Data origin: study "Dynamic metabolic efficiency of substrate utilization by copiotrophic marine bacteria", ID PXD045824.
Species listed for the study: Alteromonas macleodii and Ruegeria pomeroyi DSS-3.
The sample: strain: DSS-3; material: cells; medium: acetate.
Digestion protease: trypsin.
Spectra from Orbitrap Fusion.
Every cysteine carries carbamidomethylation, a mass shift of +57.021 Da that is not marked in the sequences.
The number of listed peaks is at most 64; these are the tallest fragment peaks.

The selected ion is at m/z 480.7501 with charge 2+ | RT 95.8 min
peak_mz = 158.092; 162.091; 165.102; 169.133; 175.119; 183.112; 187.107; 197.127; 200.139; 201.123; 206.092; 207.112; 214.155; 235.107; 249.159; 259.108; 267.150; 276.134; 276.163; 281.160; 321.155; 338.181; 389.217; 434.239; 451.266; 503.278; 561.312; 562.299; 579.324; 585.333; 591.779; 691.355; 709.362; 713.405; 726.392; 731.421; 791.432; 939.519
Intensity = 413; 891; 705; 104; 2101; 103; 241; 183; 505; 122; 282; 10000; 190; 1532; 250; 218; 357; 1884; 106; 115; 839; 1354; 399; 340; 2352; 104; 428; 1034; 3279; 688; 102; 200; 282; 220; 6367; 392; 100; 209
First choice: SFFQIYR
ID confidence: 99%
Modifications: none
Monoisotopic mass: 959.4865 Da
Error: -0.9 ppm
Share of listed intensity explained: 84%
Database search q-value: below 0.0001
Source protein: Phosphoadenosine phosphosulfate reductase (SPO2652, Q5LQ44)
Residues: 249-255
Order not fixed by the main ion series: S1-F2
Fragment annotation: 158.092 y1-NH3; 175.119 y1; 207.112 a2; 235.107 b2; 276.134 internal FQ; 321.155 y2-NH3; 338.181 y2; 389.217 internal FQI; 434.239 y3-NH3; 451.266 y3; 561.312 y4-H2O; 562.299 y4-NH3; 579.324 y4; 709.362 y5-NH3; 726.392 y5